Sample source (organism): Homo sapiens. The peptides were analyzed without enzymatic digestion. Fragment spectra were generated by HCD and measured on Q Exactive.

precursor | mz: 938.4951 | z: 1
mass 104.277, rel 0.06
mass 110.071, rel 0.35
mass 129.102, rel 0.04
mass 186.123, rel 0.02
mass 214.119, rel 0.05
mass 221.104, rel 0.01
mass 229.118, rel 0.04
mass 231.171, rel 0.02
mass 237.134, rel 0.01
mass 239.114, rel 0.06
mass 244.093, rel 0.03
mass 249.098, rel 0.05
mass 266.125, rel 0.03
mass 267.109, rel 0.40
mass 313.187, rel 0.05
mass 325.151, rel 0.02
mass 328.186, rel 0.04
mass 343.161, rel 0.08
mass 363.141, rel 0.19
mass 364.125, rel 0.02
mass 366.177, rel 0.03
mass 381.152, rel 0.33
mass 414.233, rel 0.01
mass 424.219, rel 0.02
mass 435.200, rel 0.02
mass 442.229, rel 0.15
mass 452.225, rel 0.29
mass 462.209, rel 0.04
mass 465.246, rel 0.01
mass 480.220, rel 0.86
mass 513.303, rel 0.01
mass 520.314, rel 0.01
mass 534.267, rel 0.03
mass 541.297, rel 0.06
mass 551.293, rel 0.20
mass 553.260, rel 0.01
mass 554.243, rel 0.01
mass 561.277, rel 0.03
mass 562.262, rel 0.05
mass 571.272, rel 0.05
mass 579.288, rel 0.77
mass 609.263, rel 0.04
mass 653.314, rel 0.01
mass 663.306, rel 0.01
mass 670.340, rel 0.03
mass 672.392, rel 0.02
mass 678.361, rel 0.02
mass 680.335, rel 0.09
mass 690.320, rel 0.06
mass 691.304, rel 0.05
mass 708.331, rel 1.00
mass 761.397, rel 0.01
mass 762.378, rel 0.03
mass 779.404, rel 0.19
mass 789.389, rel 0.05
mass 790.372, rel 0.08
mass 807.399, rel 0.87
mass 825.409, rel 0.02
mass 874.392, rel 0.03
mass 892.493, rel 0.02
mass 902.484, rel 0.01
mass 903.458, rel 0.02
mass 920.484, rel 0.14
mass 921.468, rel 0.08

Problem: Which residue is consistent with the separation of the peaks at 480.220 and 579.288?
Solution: The distance between the peaks is 99.068, which fits the residue mass of valine (V), 99.068.

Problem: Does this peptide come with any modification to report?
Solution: No modification to report.

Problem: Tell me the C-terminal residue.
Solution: Leucine or isoleucine, i.e. L/I.

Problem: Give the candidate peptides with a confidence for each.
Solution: HENVVEVL
Posterior probability: 99%

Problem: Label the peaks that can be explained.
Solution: imm H = 110.071 | int. NV-CO = 186.123 | int. NV = 214.119 | int. VE = 229.118 | y2 = 231.171 | a2 = 239.114 | int. EN = 244.093 | b2 = 267.109 | int. NVV = 313.187 | int. ENV-H2O = 325.151 | int. VVE = 328.186 | int. ENV = 343.161 | b3 = 381.152 | int. ENVV = 442.229 | a4 = 452.225 | b4-H2O = 462.209 | b4 = 480.220 | a5 = 551.293 | b5-H2O = 561.277 | b5-NH3 = 562.262 | b5 = 579.288 | y6 = 672.392 | a6 = 680.335 | b6-H2O = 690.320 | b6-NH3 = 691.304 | b6 = 708.331 | a7 = 779.404 | b7-H2O = 789.389 | b7-NH3 = 790.372 | b7 = 807.399 | precursor-H2O = 920.484 | precursor-NH3 = 921.468

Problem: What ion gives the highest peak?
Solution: Assignment for m/z 708.331: b6, i.e. the first 6 residues (HENVVE), charge 1+.